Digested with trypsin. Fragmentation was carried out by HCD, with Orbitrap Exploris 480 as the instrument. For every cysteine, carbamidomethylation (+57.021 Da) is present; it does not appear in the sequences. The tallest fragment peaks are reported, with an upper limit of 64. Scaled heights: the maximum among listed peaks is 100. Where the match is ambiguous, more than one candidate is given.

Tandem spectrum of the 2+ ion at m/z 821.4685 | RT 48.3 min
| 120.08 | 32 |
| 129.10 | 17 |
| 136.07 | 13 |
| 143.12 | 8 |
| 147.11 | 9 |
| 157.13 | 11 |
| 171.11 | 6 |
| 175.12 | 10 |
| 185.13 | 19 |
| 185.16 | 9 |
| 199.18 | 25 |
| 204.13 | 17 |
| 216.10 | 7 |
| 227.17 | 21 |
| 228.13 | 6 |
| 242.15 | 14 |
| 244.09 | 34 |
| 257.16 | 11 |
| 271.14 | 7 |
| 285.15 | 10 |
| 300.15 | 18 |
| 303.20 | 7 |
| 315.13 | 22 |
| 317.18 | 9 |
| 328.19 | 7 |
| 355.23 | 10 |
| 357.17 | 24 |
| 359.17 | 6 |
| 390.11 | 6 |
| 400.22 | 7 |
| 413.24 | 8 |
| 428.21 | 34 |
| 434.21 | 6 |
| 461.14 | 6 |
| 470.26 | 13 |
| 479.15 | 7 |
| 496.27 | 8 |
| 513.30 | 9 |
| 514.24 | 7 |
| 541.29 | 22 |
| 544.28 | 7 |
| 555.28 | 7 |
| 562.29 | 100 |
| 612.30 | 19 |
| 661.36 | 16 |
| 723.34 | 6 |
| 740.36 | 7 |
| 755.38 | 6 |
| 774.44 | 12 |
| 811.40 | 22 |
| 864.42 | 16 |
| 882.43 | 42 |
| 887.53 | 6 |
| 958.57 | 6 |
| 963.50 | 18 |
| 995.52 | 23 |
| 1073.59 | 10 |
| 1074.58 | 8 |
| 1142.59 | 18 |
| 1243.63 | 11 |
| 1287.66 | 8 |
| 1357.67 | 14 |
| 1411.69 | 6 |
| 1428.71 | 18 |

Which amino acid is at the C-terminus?
Lysine [K].

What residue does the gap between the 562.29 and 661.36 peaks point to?
The match is valine (V): gap 99.07, residue mass 99.07.

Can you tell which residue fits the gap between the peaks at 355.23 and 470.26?
The residue mass of aspartate (D) is 115.03, which matches the gap of 115.03.

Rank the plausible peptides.
ILQDVDAILVPGGFGK
Confidence in the match: 99%

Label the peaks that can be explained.
immonium F = 120.08; y(1)-H2O = 129.10; y(1) = 147.11; a(2) = 199.18; y(2) = 204.13; b(2) = 227.17; b(3) = 355.23; internal LQD = 357.17; internal PGGF = 359.17; internal DAIL = 413.24; b(4) = 470.26; y(6) = 562.29; y(7) = 661.36; b(7) = 755.38; y(8) = 774.44; y(9) = 887.53; y(10) = 958.57; y(11) = 1073.59
Further peaks fit a co-eluting peptide: IADQLIVGGGIANTFIAAQGHDVGK/3 at m/z 822.45, with b(2) = 185.13; b(3) = 300.15; y(3) = 303.20; b(4) = 428.21; b(5) = 541.29; y(5) = 555.28; y(6) = 612.30; y(7) = 740.36; y(8) = 811.40; y(9) = 882.43; y(10) = 995.52; y(11) = 1142.59; y(12) = 1243.63; y(13) = 1357.67; y(14) = 1428.71